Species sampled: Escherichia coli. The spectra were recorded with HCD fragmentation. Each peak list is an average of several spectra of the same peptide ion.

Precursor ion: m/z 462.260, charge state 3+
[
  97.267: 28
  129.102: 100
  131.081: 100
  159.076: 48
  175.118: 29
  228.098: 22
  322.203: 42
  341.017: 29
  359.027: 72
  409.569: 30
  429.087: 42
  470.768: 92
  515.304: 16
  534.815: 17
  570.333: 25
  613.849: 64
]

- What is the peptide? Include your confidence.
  {"SASAKPAEKPSRR": "almost certain"}

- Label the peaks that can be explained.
  y1 = 175.12; y4 = 515.30; y5++ = 322.20; y8++ = 470.77; y9++ = 534.82; y10++ = 570.33; y11++ = 613.85; y11+++ = 409.57; b2 = 159.08; b3-H2O = 228.10; a2 = 131.08